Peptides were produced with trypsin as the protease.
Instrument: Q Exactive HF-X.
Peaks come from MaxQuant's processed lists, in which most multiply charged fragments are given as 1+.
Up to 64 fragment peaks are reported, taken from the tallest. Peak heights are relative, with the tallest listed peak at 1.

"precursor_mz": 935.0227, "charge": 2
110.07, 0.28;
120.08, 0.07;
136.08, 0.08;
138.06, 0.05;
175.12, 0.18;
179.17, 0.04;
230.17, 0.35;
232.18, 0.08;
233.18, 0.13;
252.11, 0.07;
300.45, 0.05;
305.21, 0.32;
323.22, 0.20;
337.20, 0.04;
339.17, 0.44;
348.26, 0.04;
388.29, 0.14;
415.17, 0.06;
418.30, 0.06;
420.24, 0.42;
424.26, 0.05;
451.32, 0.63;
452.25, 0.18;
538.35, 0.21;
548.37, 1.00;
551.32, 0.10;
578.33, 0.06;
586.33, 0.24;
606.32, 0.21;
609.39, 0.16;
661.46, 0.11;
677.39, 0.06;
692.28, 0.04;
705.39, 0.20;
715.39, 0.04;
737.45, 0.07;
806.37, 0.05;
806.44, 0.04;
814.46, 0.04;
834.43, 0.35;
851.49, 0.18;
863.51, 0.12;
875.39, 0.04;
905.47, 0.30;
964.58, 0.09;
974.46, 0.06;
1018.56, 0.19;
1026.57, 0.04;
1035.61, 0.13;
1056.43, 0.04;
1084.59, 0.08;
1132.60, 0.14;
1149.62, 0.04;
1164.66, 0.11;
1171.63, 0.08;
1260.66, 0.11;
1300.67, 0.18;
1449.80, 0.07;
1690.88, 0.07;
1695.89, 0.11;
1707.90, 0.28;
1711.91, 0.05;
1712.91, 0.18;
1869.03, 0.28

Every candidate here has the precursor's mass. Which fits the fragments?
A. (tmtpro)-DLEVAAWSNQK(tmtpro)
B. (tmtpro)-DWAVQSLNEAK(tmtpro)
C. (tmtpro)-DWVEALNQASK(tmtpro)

Choose C, (tmtpro)-DWVEALNQASK(tmtpro). Number of matched b and y ions: 3 for A, 4 for B and 17 for C.

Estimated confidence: 99%
Peak annotations:
* 305.21 = whole tag
* 420.24 = b1
* 451.32 = y1
* 538.35 = y2
* 578.33 = a2
* 606.32 = b2
* 609.39 = y3
* 677.39 = a3
* 705.39 = b3
* 737.45 = y4
* 806.44 = a4
* 834.43 = b4
* 851.49 = y5
* 905.47 = b5
* 964.58 = y6
* 1018.56 = b6
* 1035.61 = y7
* 1132.60 = b7
* 1164.66 = y8
* 1260.66 = b8
* 1449.80 = y10
* 1869.03 = parent